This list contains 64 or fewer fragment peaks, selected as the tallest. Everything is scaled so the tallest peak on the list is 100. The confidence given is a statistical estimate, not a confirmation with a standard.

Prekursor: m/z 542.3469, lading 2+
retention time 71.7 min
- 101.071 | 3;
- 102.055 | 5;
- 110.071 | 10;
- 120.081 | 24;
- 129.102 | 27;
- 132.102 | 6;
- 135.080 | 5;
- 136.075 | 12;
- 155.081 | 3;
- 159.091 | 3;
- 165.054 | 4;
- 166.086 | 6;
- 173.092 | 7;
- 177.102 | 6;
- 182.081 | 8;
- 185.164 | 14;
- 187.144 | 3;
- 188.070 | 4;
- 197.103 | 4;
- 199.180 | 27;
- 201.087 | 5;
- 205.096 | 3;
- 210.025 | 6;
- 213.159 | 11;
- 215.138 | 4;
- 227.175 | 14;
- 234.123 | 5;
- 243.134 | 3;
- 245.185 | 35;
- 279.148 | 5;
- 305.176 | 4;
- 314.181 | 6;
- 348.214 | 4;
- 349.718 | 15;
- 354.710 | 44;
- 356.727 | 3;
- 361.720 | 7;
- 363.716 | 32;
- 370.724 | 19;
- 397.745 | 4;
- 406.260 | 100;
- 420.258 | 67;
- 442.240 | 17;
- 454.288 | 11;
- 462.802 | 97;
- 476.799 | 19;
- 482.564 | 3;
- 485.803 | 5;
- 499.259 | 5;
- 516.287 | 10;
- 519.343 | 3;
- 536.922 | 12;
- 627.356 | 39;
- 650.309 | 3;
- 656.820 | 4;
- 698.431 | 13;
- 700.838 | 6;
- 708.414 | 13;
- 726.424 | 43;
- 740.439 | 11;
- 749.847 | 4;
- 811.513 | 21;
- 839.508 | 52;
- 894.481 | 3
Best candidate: GRLDGKVIIL
Certainty: confident
Molecular formula: C49H90N14O13
Calculated monoisotopic mass: 1082.6812 Da
Intensity explained: 45%
Backbone bonds with an ion: 6 of 9
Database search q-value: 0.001
Organism: Homo sapiens
Measured neutral mass: 1082.679 Da
Stretches of unproven order: G1-D4
Annotation:
132.102 → y1
197.103 → b2-NH3
227.175 → y2-H2O
245.185 → y2
305.176 → b6-H2O²⁺
314.181 → b6²⁺
354.710 → b7-H2O²⁺
363.716 → b7²⁺
420.258 → b8²⁺
442.240 → b4
476.799 → b9²⁺
499.259 → b5
627.356 → b6
698.431 → a7
708.414 → b7-H2O
726.424 → b7
811.513 → a8
839.508 → b8

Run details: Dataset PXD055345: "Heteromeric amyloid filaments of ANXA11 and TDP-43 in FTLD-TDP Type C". Sample species: Homo sapiens. Conditions of this sample: material: prefrontal cortex, sarkosyl-insoluble filament extract; clinical group: FTLD-TDP type C; extract: sarkosyl-insoluble, chymotrypsin digest; fraction: 4. Digestion of the proteins employed chymotrypsin. Fragmentation by HCD; spectra measured on Q Exactive Plus.